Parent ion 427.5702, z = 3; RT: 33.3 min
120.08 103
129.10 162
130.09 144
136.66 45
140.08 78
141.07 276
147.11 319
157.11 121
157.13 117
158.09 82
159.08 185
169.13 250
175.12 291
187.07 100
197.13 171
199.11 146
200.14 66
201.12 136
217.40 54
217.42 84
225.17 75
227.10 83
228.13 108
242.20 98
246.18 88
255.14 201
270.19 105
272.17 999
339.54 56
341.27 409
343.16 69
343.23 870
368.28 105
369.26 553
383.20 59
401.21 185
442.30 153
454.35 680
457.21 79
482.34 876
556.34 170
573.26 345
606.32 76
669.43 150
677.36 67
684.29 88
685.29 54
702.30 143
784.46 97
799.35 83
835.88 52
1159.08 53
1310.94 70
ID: RIVLPEGDEPR (high)
Formula: C55H93N17O18
Calculated mass: 1279.6884 Da
Precursor mass error: +0.3 ppm
Backbone bonds with an ion: 8 of 10
Protein match: Phosphate acetyltransferase (pta, B4EZE0)
Position in protein: 404-414
Taxon: Proteus mirabilis
Observed mass: 1279.689 Da
Annotated peaks: {"157.11": "y1-H2O", "158.09": "y1-NH3", "175.12": "y1", "199.11": "internal PE-CO", "227.10": "internal PE", "242.20": "a2", "255.14": "y2-NH3", "270.19": "b2", "272.17": "y2", "341.27": "a3", "369.26": "b3", "383.20": "y3-H2O", "401.21": "y3", "454.35": "a4", "482.34": "b4", "573.26": "y5", "684.29": "y6-H2O", "685.29": "y6-NH3", "702.30": "y6", "799.35": "y7"}
Probable second peptide in the scan: ADLNVPVK (2+, m/z 428.25): y1 147.11, b2 187.07, y2 246.18, y3 343.23, y4 442.30, y5 556.34, y6 669.43, y7 784.46

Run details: The study covers Candida albicans and Proteus mirabilis HI4320. Conditions of this sample: strain: HI4320; medium: KBM cell culture medium; treatment: none (unconditioned medium); time: 5 h. The proteins had been digested by trypsin. Note that the instrument was Q Exactive HF.